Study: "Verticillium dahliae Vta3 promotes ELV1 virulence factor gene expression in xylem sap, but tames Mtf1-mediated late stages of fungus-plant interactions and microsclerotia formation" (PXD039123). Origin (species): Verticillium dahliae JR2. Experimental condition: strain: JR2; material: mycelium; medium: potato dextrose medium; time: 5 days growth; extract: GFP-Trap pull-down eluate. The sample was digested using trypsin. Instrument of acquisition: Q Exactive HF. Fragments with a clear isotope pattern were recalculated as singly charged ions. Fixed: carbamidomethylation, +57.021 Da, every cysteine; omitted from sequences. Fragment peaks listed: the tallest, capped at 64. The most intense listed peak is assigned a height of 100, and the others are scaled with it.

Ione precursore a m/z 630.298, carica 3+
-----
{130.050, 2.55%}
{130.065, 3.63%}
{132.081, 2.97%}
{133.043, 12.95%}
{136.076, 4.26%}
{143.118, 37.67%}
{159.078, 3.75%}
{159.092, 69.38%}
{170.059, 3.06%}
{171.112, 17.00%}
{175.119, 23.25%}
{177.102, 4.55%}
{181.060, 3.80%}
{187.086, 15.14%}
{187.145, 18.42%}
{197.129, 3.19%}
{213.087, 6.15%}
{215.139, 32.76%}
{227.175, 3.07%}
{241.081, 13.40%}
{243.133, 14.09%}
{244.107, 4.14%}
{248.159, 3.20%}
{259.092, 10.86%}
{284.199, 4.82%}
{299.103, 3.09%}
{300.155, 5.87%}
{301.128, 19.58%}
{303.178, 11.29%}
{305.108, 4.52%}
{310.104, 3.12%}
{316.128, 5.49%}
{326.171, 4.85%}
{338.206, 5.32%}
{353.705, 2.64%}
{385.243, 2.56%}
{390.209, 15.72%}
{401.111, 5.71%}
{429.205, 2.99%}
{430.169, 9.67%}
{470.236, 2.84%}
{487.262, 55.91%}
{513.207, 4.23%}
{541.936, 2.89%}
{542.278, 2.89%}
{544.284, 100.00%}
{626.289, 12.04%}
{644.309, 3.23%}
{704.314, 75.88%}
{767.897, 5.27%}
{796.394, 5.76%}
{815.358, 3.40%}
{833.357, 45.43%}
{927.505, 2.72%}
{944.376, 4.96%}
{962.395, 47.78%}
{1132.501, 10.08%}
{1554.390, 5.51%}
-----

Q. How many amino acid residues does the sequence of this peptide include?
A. The peptide has 17 residues.

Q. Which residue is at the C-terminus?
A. R (arginine).

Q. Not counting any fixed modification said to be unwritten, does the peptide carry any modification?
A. No reportable modification.

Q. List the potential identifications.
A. GGWETILGIEECGPSQR, 99%

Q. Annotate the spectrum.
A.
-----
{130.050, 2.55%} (unknown)
{130.065, 3.63%} (unknown)
{132.081, 2.97%} (unknown)
{133.043, 12.95%} (immonium C(cam))
{136.076, 4.26%} (unknown)
{143.118, 37.67%} (int LG-CO)
{159.078, 3.75%} (unknown)
{159.092, 69.38%} (immonium W)
{170.059, 3.06%} (unknown)
{171.112, 17.00%} (int LG)
{175.119, 23.25%} (y1)
{177.102, 4.55%} (unknown)
{181.060, 3.80%} (unknown)
{187.086, 15.14%} (unknown)
{187.145, 18.42%} (int TI-CO)
{197.129, 3.19%} (int TI-H2O)
{213.087, 6.15%} (unknown)
{215.139, 32.76%} (int TI)
{227.175, 3.07%} (int IL)
{241.081, 13.40%} (int EE-H2O)
{243.133, 14.09%} (int IE)
{244.107, 4.14%} (int GW)
{248.159, 3.20%} (unknown)
{259.092, 10.86%} (int EE)
{284.199, 4.82%} (int ILG)
{299.103, 3.09%} (unknown)
{300.155, 5.87%} (int GIE)
{301.128, 19.58%} (b3)
{303.178, 11.29%} (y2)
{305.108, 4.52%} (unknown)
{310.104, 3.12%} (unknown)
{316.128, 5.49%} (int WE)
{326.171, 4.85%} (unknown)
{338.206, 5.32%} (unknown)
{353.705, 2.64%} (unknown)
{385.243, 2.56%} (int TILG)
{390.209, 15.72%} (y3)
{401.111, 5.71%} (unknown)
{429.205, 2.99%} (unknown)
{430.169, 9.67%} (b4)
{470.236, 2.84%} (y4-NH3)
{487.262, 55.91%} (y4)
{513.207, 4.23%} (b5-H2O)
{541.936, 2.89%} (unknown)
{542.278, 2.89%} (unknown)
{544.284, 100.00%} (y5)
{626.289, 12.04%} (b6-H2O)
{644.309, 3.23%} (b6)
{704.314, 75.88%} (y6)
{767.897, 5.27%} (unknown)
{796.394, 5.76%} (b8-H2O)
{815.358, 3.40%} (y7-H2O)
{833.357, 45.43%} (y7)
{927.505, 2.72%} (b9)
{944.376, 4.96%} (y8-H2O)
{962.395, 47.78%} (y8)
{1132.501, 10.08%} (y10)
{1554.390, 5.51%} (unknown)
-----

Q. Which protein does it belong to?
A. allantoicase (VDGE_03910, A0A444S0W1), residues 150 to 166 (not unique: other genes encoding it, 1).